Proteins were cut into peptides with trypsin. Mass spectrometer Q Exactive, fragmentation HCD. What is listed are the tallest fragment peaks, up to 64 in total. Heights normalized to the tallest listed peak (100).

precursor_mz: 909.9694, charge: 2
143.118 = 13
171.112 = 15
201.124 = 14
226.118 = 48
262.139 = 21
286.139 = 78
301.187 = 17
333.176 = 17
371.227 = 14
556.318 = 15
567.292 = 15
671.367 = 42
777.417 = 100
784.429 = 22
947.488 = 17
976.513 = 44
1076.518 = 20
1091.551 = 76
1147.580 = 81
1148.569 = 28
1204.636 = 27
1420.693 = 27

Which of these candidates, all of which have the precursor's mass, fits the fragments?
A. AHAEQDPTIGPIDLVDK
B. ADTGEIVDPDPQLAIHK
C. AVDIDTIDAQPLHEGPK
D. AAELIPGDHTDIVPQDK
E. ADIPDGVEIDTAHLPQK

Option C. Count of matched b and y ions: 1 for A, 1 for B, 9 for C, 1 for D and 0 for E.

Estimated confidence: very strong
Assigned peaks:
301.19: y3
567.29: y5
777.42: y7
976.51: y9
1091.55: y10
1204.64: y11
1420.69: y13
171.11: b2
286.14: b3
143.12: a2
226.12: int QP